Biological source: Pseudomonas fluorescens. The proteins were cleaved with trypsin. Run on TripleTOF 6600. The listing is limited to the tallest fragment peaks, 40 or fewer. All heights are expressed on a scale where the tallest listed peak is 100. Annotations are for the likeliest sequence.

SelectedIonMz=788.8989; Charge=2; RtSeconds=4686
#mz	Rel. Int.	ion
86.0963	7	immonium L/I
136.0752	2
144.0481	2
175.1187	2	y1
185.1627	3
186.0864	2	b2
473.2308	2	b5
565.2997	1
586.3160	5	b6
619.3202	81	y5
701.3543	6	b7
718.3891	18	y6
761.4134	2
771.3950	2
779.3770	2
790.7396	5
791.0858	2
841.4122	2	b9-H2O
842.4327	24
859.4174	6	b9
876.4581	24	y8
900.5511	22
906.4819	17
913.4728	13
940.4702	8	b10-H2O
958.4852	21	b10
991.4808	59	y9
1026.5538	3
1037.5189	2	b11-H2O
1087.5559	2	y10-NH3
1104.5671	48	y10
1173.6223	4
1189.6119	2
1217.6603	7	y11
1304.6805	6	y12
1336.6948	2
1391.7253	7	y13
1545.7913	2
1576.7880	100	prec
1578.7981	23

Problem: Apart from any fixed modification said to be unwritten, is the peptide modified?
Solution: No modifications to list.

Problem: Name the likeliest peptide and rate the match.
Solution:
1. GQSSLLDSAVPAFER: 0.99

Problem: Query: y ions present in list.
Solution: y1, y5, y6, y8, y9, y10, y11, y12 and y13.

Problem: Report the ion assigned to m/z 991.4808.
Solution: m/z 991.4808 is due to y9, that is, the last 9 residues (DSAVPAFER), charge 1+.